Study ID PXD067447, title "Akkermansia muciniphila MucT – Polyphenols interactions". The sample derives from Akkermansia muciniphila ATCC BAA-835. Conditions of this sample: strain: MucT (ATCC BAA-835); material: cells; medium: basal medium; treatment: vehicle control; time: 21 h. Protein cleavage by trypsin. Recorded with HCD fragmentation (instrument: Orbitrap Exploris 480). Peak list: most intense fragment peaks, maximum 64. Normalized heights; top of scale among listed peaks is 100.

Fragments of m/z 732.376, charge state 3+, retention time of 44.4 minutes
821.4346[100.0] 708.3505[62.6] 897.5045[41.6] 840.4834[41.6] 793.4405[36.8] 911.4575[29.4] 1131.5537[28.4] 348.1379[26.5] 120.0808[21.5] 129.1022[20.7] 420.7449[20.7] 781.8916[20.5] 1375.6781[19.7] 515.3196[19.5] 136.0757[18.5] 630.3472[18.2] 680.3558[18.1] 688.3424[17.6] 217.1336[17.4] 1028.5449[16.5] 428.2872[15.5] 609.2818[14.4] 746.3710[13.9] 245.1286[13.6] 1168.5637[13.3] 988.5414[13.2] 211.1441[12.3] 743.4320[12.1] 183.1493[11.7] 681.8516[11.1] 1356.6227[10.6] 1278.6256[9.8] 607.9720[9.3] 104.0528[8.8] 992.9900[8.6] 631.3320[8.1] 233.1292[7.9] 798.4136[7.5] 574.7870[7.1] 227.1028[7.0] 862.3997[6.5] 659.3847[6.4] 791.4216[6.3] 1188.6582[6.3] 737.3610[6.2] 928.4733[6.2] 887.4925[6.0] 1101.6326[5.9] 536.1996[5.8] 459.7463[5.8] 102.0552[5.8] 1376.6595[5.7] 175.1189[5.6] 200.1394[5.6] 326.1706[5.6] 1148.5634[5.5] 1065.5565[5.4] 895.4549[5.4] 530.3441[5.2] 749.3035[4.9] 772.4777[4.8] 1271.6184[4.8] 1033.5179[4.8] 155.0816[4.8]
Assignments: imm E 102.0552; imm M 104.0528; imm F 120.0808; imm Y 136.0757; y1+ 175.1189; a2+ 183.1493; b2+ 211.1441; y4+ 530.3441; y15+++ 607.9720; y5+ 659.3847; y6+ 772.4777; y13++ 798.4136; y7+ 887.4925; y15++ 911.4575; y8+ 988.5414; y16++ 992.9900; y9+ 1101.6326; y10+ 1188.6582
Peptide call: LPYPEFMESITDLEKVQR - 99%
Chemical formula: C99H155N23O31S
Theoretical neutral mass: 2194.0980 Da
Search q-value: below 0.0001
From protein: Non-specific serine/threonine protein kinase (Amuc_1769, B2UMN1)
Measured neutral mass: 2194.106 Da
Residues whose order the peaks leave open: L1-P2, P4-E5, F6-E8, K15-Q17
Another precursor seems to contribute: GRTMYVIPFCMGPLDSPLAK/3 at m/z 732.70, with y4+ 428.2872; y5+ 515.3196; b5+ 609.2818; y6+ 630.3472; b6+ 708.3505; y7+ 743.4320; b7+ 821.4346; y8+ 840.4834; y9+ 897.5045; y10+ 1028.5449; b9+ 1065.5565; y11+ 1131.5537; b10+ 1168.5637; y12+ 1278.6256; b12+ 1356.6227; y13+ 1375.6781